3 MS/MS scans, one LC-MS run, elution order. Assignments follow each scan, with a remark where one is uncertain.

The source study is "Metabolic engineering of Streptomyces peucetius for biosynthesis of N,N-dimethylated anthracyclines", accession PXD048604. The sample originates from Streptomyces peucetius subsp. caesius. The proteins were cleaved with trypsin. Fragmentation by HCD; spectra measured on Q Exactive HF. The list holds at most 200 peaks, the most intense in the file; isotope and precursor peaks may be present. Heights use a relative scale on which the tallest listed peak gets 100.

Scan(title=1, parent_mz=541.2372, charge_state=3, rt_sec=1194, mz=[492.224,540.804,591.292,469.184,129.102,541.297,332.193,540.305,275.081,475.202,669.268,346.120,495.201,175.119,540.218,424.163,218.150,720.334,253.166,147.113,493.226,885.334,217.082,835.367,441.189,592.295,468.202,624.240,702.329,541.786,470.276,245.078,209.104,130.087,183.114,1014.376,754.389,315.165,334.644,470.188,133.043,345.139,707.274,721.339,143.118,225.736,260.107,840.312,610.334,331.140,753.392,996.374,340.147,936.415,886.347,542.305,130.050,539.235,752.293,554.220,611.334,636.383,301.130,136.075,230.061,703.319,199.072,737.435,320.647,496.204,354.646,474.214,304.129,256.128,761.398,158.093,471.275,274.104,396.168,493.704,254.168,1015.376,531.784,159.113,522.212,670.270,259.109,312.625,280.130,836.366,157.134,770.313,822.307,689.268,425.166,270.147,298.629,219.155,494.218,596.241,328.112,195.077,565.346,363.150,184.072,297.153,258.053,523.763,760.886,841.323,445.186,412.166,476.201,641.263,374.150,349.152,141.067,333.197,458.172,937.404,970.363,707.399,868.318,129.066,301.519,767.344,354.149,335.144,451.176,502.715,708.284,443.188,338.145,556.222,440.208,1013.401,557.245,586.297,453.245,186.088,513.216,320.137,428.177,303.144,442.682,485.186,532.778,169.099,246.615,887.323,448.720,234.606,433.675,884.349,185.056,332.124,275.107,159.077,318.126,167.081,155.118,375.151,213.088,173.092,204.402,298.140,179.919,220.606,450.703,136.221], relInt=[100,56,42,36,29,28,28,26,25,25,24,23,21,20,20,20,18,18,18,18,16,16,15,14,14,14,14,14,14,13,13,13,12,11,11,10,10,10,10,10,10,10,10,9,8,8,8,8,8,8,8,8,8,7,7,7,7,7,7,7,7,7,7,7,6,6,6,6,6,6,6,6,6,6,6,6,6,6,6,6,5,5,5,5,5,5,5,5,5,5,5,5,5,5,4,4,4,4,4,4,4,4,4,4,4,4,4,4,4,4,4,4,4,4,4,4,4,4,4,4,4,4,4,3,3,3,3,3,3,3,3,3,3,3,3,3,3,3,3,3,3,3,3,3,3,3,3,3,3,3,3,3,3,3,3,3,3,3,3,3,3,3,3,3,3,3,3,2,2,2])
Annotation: 147.113 -> y1 +K; 218.150 -> y2 +A; 332.193 -> y3 +N; 492.224 -> y4 +C(+57.02); 246.615 -> y4++; 591.292 -> y5 +V; 720.334 -> y6 +E; 835.367 -> y7 +D; 936.415 -> y8 +T; 186.088 -> b1 +(+57.02)-Q; 349.152 -> b2 +Y; 557.245 -> b4 +HA; 129.102 -> y1-H2O; 130.087 -> y1-NH3; 315.165 -> y3-NH3; 474.214 -> y4-H2O; 475.202 -> y4-NH3; 702.329 -> y6-H2O; 703.319 -> y6-NH3; 331.140 -> b2-H2O; 332.124 -> b2-NH3; 468.202 -> b3-H2O; 469.184 -> b3-NH3; 234.606 -> b3-H2O++; 539.235 -> b4-H2O; 669.268 -> b5-NH3; 334.644 -> b5-H2O++; 770.313 -> b6-NH3; 884.349 -> b7-H2O; 885.334 -> b7-NH3; 442.682 -> b7-H2O++; 1013.401 -> b8-H2O; 1014.376 -> b8-NH3; 158.093 -> a1; 199.072 -> TD-H2O internal; 209.104 -> HA internal; 217.082 -> TD internal; 245.078 -> DE internal; 260.107 -> VC(+57.02) internal; 275.081 -> C(+57.02)N internal; 301.130 -> YH internal; 320.137 -> HAE-H2O internal; 338.145 -> HAE internal; 346.120 -> C(+57.02)NA internal; 374.150 -> VC(+57.02)N internal; 445.186 -> VC(+57.02)NA internal; 133.043 -> Imm-C(cam); 136.075 -> Imm-Y; 219.155 -> y2 13C; 333.197 -> y3 13C; 335.144 -> b5-H2O++ 13C; 443.188 -> b7-H2O++ 13C; 470.188 -> b3-NH3 13C; 476.201 -> y4-NH3 13C; 493.226 -> y4 13C; 592.295 -> y5 13C; 670.270 -> b5-NH3 13C; 721.339 -> y6 13C; 836.366 -> y7 13C; 1015.376 -> b8-NH3 13C
Leading candidate: (+57.02)-QYHAETDEVC(+57.02)NAK
Probability: 30%
Could also be: QYH(+57.02)AETDEVC(+57.02)NAK, probability 15%
Localization is not certain.

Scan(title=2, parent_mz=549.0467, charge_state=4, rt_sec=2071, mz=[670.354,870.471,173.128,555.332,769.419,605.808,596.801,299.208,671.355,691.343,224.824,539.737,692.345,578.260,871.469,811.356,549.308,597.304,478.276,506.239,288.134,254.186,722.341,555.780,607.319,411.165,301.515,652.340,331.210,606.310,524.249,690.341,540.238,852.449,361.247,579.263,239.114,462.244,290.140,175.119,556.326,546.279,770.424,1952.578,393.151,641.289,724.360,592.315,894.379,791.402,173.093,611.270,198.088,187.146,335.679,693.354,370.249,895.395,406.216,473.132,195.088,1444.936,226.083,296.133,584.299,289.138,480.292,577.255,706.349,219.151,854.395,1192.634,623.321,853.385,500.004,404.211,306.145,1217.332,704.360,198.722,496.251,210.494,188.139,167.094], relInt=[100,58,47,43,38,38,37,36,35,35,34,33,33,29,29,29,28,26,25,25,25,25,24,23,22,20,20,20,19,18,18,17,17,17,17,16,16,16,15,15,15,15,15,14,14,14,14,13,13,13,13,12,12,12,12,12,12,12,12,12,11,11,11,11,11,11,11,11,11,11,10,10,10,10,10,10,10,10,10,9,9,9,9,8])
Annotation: 361.247 -> y3 +TIK; 555.332 -> y5 +GH; 670.354 -> y6 +D; 335.679 -> y6++; 769.419 -> y7 +V; 870.471 -> y8 +T; 299.208 -> b2 +(+57.02)-LK; 370.249 -> b3 +A; 462.244 -> b8++; 605.808 -> b11++ +ADT; 404.211 -> b11+++; 480.292 -> y4-H2O; 652.340 -> y6-H2O; 852.449 -> y8-H2O; 546.279 -> b10-H2O++; 596.801 -> b11-H2O++; 704.360 -> b13-NH3++; 296.133 -> GHT internal; 411.165 -> DGHT internal; 597.304 -> b11-H2O++ 13C; 606.310 -> b11++ 13C; 671.355 -> y6 13C; 770.424 -> y7 13C; 871.469 -> y8 13C
Leading candidate: (+57.02)-LKAEVSHTADTITVDGHTIK
Probability: 20%
Could also be: LK(+57.02)AEVSHTADTITVDGHTIK, probability 20%
Localization is not certain.

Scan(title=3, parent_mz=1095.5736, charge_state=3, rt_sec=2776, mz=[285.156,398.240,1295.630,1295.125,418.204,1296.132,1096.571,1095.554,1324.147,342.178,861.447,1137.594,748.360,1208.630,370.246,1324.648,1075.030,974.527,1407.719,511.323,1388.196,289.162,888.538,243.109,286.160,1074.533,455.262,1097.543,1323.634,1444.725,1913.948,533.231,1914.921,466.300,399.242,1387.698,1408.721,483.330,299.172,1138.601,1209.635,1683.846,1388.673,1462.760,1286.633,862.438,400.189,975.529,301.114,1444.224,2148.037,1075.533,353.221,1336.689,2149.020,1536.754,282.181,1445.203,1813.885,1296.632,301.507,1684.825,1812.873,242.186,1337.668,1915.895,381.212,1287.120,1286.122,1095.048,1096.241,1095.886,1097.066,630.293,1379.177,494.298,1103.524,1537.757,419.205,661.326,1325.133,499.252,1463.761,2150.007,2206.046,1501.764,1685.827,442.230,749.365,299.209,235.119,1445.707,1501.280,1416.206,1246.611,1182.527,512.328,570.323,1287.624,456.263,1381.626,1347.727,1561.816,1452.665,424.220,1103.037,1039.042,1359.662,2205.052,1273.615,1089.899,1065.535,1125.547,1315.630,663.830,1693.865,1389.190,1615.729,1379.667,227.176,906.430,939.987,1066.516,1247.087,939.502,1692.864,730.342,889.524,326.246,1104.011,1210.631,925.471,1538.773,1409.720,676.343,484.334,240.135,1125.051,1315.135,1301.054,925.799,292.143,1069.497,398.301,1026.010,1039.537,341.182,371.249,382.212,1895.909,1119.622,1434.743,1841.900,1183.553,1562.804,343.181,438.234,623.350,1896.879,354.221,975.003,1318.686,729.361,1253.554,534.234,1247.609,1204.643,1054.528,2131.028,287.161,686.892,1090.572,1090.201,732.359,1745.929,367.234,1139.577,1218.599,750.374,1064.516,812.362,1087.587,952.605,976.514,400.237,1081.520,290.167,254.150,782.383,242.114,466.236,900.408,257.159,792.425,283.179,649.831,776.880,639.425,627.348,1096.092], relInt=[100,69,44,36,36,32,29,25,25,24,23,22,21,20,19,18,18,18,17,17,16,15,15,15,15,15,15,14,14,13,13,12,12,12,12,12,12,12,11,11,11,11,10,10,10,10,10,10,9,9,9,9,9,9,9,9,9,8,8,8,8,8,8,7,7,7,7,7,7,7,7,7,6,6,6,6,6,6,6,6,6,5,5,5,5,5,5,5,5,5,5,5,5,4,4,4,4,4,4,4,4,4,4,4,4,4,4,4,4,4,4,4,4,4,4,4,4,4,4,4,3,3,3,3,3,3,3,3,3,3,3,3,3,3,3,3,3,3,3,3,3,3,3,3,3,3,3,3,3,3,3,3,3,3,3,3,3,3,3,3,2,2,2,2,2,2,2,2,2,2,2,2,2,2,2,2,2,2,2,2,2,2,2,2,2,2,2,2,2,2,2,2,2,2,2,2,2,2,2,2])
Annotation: 289.162 -> y3 +GGR; 418.204 -> y4 +E; 533.231 -> y5 +D; 661.326 -> y6 +K; 748.360 -> y7 +S; 861.447 -> y8 +L; 974.527 -> y9 +I; 1137.594 -> y10 +Y; 1208.630 -> y11 +A; 1336.689 -> y12 +Q; 1407.719 -> y13 +A; 1536.754 -> y14 +E; 1683.846 -> y15 +F; 1812.873 -> y16 +E; 1913.948 -> y17 +T; 1026.010 -> y18++ +H; 2148.037 -> y19 +P; 1074.533 -> y19++; 1125.051 -> y20++ +T; 1246.611 -> y23++ +GSV; 1295.125 -> y24++ +P; 1387.698 -> y25++ +K(+57.02); 1444.224 -> y26++ +I; 285.156 -> b3 +GQV; 398.240 -> b4 +I; 511.323 -> b5 +I; 939.502 -> b17++; 975.003 -> b18++ +A; 1039.042 -> b19++ +Q; 400.189 -> y4-H2O; 730.342 -> y7-H2O; 1318.686 -> y12-H2O; 1895.909 -> y17-H2O; 1896.879 -> y17-NH3; 2131.028 -> y19-NH3; 1286.122 -> y24-H2O++; 1379.177 -> y25-NH3++; 381.212 -> b4-NH3; 494.298 -> b5-NH3; 792.425 -> b15-H2O++; 257.159 -> a3; 370.246 -> a4; 483.330 -> a5; 1089.899 -> precursor-NH3+++; 227.176 -> II internal; 235.119 -> PH internal; 242.114 -> PGS internal; 283.179 -> K(+57.02)P internal; 299.209 -> IK(+57.02) internal; 326.246 -> VII internal; 341.182 -> PGSV internal; 442.230 -> PGSVT internal; 286.160 -> b3 13C; 287.161 -> b3 13C2; 290.167 -> y3 13C; 371.249 -> a4 13C; 382.212 -> b4-NH3 13C; 399.242 -> b4 13C; 419.205 -> y4 13C; 484.334 -> a5 13C; 512.328 -> b5 13C; 534.234 -> y5 13C; 749.365 -> y7 13C; 750.374 -> y7 13C2; 975.529 -> y9 13C; 1039.537 -> b19++ 13C; 1075.030 -> y19++ 13C; 1075.533 -> y19++ 13C2; 1125.547 -> y20++ 13C; 1138.601 -> y10 13C; 1209.635 -> y11 13C; 1210.631 -> y11 13C2; 1286.633 -> y24-H2O++ 13C; 1295.630 -> y24++ 13C; 1296.132 -> y24++ 13C2; 1296.632 -> y24++ 13C3; 1388.196 -> y25++ 13C; 1408.721 -> y13 13C; 1409.720 -> y13 13C2; 1444.725 -> y26++ 13C; 1537.757 -> y14 13C; 1538.773 -> y14 13C2; 1813.885 -> y16 13C
Leading candidate: GQVIIK(+57.02)PGSVTPHTEFEAQAYILSKDEGGR
Probability: 75%
Could also be: none found